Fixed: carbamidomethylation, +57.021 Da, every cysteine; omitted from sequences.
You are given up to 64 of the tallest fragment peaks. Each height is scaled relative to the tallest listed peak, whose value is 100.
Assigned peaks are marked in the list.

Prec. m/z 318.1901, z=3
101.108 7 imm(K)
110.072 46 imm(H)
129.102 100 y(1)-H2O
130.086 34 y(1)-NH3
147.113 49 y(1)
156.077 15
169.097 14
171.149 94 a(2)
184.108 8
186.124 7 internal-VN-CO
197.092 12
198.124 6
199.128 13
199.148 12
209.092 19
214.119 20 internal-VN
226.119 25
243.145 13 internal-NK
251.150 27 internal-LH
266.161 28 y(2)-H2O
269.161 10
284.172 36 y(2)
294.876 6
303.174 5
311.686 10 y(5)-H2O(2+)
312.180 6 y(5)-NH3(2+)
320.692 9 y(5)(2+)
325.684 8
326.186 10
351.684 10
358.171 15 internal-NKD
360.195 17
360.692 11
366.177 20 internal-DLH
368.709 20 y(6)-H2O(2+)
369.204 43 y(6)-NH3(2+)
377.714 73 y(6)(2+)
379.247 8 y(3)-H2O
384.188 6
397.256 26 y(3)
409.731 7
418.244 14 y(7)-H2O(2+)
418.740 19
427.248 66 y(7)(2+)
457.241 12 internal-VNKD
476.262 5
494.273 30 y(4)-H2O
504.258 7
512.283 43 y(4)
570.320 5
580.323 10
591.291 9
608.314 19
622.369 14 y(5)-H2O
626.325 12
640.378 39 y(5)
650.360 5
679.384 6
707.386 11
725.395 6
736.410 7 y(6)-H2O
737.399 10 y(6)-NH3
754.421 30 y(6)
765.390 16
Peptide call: VVNKDLHK
Estimated probability: 0.99
Mods: none
Formula: C42H73N13O12
Calculated monoisotopic mass: 951.5502 Da
Mass error: -1.8 ppm
Cleavages seen: 7 of 7
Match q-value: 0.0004
Taxon: Burkholderia thailandensis

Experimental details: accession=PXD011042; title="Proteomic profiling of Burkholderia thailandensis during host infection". Species listed for the study: Homo sapiens and Burkholderia thailandensis. Conditions of this sample: extract: total lysate (input); fraction: gel band 10. The enzyme used for digestion was trypsin. Instrument = Q Exactive.